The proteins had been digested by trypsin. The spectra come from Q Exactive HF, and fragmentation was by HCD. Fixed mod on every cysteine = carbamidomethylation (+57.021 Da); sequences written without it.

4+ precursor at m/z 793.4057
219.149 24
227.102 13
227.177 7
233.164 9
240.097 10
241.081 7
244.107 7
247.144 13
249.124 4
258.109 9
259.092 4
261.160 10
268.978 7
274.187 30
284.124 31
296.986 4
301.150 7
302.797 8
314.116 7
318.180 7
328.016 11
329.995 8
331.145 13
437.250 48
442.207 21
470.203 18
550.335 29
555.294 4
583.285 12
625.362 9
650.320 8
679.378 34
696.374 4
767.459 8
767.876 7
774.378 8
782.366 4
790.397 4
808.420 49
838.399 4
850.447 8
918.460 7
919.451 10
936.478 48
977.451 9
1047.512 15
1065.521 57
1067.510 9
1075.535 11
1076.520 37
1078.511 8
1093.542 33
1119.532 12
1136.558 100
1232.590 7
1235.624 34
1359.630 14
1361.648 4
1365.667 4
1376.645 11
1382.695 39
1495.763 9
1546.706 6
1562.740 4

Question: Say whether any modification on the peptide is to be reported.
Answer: No modification to report.

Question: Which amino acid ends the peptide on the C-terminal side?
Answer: That is arginine (R).

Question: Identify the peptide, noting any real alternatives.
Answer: {"QAMLGQVHEVPEGWLIFVAEQEELYVR": "firm, 99%"}

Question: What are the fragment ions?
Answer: internal-FV-CO = 219.149; internal-PE = 227.102; internal-LI = 227.177; internal-IF-CO = 233.164; internal-EQ-H2O = 240.097; internal-EE-H2O = 241.081; internal-GW = 244.107; internal-FV = 247.144; internal-EQ = 258.109; internal-EE = 259.092; internal-IF = 261.160; y2 = 274.187; internal-PEG = 284.124; b3-NH3 = 314.116; internal-FVA = 318.180; b3 = 331.145; y3 = 437.250; internal-PEGW = 470.203; y4 = 550.335; internal-PEGWL = 583.285; y5 = 679.378; internal-PEGWLI = 696.374; y6 = 808.420; y7-H2O = 918.460; y7-NH3 = 919.451; y7 = 936.478; b9-NH3 = 977.451; y8-H2O = 1047.512; y8 = 1065.521; b10-H2O = 1075.535; b10-NH3 = 1076.520; b10 = 1093.542; y9-NH3 = 1119.532; y9 = 1136.558; y10 = 1235.624; b13-NH3 = 1359.630; y11-NH3 = 1365.667; y11 = 1382.695; b14 = 1562.740

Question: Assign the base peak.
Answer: For m/z 1136.558, the assignment is y9: the last 9 residues (AEQEELYVR), charge 1+.